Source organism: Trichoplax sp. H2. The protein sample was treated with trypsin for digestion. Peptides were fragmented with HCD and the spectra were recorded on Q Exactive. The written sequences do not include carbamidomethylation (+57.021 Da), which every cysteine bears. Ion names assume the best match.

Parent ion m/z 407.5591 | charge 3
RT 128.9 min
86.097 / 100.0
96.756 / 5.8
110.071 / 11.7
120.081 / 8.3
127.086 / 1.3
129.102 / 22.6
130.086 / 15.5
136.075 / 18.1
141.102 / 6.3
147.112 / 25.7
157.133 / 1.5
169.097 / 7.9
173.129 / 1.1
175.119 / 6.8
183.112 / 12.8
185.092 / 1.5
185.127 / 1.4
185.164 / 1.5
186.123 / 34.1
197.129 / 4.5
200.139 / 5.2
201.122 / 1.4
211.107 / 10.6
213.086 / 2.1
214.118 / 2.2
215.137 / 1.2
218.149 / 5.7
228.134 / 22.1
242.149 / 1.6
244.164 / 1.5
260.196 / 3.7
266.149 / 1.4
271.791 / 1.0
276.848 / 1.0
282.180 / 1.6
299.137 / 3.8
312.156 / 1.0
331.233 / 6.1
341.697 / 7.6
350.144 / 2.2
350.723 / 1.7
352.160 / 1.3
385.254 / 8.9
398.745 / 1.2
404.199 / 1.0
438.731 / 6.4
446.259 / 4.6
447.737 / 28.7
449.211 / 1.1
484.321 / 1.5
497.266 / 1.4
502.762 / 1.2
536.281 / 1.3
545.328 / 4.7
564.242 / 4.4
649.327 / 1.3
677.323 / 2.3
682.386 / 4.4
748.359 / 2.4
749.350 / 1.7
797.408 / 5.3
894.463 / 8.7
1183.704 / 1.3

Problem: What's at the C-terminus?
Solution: Lysine, i.e. K.

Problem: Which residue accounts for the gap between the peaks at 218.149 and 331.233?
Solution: Measured gap 113.084 versus residue mass 113.084: a match to leucine or isoleucine (L/I).

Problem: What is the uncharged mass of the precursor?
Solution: Computed: 1219.655 Da. Method: (m/z − 1.00728) × 3.

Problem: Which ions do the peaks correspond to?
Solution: y1 (147.11); y2 (218.15); y3 (331.23); y4 (446.26); y5 (545.33); y6 (682.39); y6++ (341.70); y7 (797.41); y8 (894.46); y8++ (447.74); y9++ (497.27); b2 (228.13); y1-H2O (129.10); y1-NH3 (130.09); y2-NH3 (201.12); y8-H2O++ (438.73); b2-NH3 (211.11); a2 (200.14); int LA-CO (157.13); int PD-CO (185.09); int LA (185.13); int NV-CO (186.12); int VP (197.13); int PD (213.09); int NV (214.12); int VPD (312.16); int PDH (350.14); int DHV (352.16); int VPDH (449.21); int PDHVD (564.24); int PDHVDL (677.32); immonium L/I (86.10); immonium H (110.07)

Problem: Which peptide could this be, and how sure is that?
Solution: LNVPDHVDLAK
Assignment confidence: 0.99
Lower-ranked matches: nothing close

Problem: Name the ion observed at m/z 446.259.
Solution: At m/z 446.259 the ion is y4, which denotes the last 4 residues (DLAK), charge 1+.